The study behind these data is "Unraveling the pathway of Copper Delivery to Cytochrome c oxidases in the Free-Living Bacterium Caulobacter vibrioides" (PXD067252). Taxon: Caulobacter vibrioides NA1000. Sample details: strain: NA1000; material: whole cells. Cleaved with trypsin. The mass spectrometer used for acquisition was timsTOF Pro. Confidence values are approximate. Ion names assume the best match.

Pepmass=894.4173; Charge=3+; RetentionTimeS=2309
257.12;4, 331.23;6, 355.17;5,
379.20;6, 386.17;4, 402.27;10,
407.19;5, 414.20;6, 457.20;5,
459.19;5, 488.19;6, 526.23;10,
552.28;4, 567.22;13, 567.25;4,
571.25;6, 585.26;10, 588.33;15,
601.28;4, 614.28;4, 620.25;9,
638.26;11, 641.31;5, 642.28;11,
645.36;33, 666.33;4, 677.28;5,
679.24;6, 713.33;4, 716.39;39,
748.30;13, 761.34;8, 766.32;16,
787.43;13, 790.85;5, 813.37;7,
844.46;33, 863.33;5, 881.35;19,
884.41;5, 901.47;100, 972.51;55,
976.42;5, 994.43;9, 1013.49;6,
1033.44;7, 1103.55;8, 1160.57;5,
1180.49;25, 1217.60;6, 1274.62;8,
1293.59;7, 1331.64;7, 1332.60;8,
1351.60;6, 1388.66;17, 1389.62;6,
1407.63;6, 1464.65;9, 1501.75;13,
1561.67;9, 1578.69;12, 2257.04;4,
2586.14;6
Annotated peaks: y3 = 331.23, y4 = 402.27, y6 = 588.33, y7 = 645.36, y8 = 716.39, y9 = 787.43, y10 = 844.46, y11 = 901.47, y12 = 972.51, y13 = 1103.55, y13++ = 552.28, y14 = 1160.57, y15 = 1217.60, y16 = 1274.62, y17 = 1331.64, y17++ = 666.33, y18 = 1388.66, y19 = 1501.75, b4 = 407.19, b5 = 567.22, b6 = 638.26, b8 = 766.32, b9 = 881.35, b10 = 994.43, b12 = 1180.49, b13 = 1293.59, b15 = 1407.63, b16 = 1464.65, b18 = 1578.69, y25-H2O++ = 1013.49, y27-H2O = 2257.04, b6-H2O = 620.25, b7-H2O = 677.28, b8-H2O = 748.30, b9-H2O = 863.33, b10-H2O = 976.42, b11-H2O = 1033.44, b14-H2O = 1332.60, b15-H2O = 1389.62, a4 = 379.20, AGGA internal = 257.12
Candidates, best first:
* TTGFC[+57.0215]AGADLGELGGGGGMAGGAAGGEAALK (confidence 0.99)
Calculated mass: 2680.2221 Da | Error: +3.0 ppm | Explained intensity: 80% | Bonds covered: 22 of 30 | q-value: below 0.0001 | From protein: Multifunctional fatty acid oxidation complex subunit alpha FadJ (CCNA_00074, A0A0H3C4F3) | Position in protein: 59-89 | Stretches of unproven order: T1-F4, G7-A8, G11-E12, G26-E27, A29-K31